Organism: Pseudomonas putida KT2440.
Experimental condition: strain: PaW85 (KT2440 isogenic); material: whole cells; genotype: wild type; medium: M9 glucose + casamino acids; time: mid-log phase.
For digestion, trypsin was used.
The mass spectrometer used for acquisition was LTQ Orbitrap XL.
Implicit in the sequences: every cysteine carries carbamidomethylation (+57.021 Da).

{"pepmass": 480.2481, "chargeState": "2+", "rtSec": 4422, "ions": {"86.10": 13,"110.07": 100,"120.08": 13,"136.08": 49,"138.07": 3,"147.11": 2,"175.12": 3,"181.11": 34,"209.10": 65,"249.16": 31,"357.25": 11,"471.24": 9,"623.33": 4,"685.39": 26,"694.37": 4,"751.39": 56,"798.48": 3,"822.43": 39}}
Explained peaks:
m/z 86.10: L/I immonium
m/z 110.07: H immonium
m/z 120.08: F immonium
m/z 175.12: y1
m/z 181.11: a2
m/z 209.10: b2
m/z 471.24: precursor-18^2+
m/z 623.33: y5
m/z 694.37: y6
m/z 751.39: y7
m/z 822.43: y8
Peptide call: HAGAIFMGR
Confidence: confident, 99%
Chemical formula: C42H66N14O10S
Share of listed intensity explained: 73%
Bond coverage: 5 of 8
Taxon: Pseudomonas putida
Neutral mass: 958.482 Da